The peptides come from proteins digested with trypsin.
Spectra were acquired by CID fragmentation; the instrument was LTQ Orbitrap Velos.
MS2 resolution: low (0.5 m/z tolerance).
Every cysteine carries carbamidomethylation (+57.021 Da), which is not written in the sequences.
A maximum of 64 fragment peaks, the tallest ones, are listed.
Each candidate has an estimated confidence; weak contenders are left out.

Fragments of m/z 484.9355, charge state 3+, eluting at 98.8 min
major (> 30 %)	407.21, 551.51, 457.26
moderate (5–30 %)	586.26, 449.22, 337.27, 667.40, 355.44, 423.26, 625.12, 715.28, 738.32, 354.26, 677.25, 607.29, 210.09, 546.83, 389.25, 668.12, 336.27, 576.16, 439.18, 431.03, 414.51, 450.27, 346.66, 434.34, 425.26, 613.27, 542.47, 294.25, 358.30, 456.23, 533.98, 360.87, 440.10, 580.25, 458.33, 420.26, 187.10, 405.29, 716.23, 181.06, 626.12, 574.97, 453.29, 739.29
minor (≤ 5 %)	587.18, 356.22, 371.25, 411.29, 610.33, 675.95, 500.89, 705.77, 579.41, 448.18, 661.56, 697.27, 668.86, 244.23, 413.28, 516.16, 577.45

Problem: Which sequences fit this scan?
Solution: FR[Label:13C(6)]DLSIEEYIR[Label:13C(6)]
Est. probability: 99%
Competing matches: n/a

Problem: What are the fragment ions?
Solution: [(181.06, "y1"), (407.21, "b3-H2O"), (439.18, "y3-H2O"), (449.22, "y7-H2O++"), (457.26, "y3"), (580.25, "b9++"), (586.26, "y4"), (587.18, "y4 isotope"), (607.29, "b5-H2O"), (625.12, "b5"), (626.12, "b5 isotope"), (715.28, "y5"), (716.23, "y5 isotope"), (738.32, "b6"), (739.29, "b6 isotope")]

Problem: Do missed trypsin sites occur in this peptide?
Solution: No, none.